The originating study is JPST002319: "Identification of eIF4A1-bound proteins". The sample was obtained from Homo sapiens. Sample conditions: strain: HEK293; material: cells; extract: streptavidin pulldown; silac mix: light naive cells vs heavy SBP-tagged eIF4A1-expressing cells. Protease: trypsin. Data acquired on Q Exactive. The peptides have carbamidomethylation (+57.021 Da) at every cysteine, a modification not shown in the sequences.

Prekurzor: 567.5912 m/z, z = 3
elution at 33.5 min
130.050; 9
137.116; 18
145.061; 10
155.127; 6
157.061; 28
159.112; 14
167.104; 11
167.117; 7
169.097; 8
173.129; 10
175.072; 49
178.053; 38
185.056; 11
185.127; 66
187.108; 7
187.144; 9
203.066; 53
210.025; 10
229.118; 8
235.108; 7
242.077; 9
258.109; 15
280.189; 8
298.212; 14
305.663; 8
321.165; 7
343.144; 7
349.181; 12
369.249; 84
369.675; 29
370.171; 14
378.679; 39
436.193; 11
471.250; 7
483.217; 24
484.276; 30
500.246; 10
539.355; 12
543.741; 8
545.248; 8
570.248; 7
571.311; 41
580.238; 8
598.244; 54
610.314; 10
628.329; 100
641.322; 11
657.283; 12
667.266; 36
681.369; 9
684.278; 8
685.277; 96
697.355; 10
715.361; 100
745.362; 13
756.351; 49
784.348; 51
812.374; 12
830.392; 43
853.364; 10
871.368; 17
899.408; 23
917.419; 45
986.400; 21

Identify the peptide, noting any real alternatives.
{"DSGR(+10)GDSVSDSGSDALR(+10)": "firm, 99%"}

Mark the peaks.
185.127 (y1), 298.212 (y2), 369.249 (y3), 484.276 (y4), 571.311 (y5), 628.329 (y6), 715.361 (y7), 830.392 (y8), 917.419 (y9), 203.066 (b2), 483.217 (b5), 598.244 (b6), 685.277 (b7), 343.144 (b7(2+)), 784.348 (b8), 436.193 (b9(2+)), 986.400 (b10), 167.117 (y1-H2O), 610.314 (y6-H2O), 305.663 (y6-H2O(2+)), 697.355 (y7-H2O), 349.181 (y7-H2O(2+)), 812.374 (y8-H2O), 899.408 (y9-H2O), 185.056 (b2-H2O), 242.077 (b3-H2O), 580.238 (b6-H2O), 667.266 (b7-H2O), 853.364 (b9-H2O), 175.072 (a2), 570.248 (a6), 657.283 (a7), 756.351 (a8), 145.061 (internal SG), 159.112 (internal SV-CO), 169.097 (internal SV-H2O), 187.108 (internal SV)

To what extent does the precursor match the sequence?
Theoretical m/z 567.5910; mass error +0.3 ppm.

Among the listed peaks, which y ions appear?
y1, y2, y3, y4, y5, y6, y7, y8 and y9.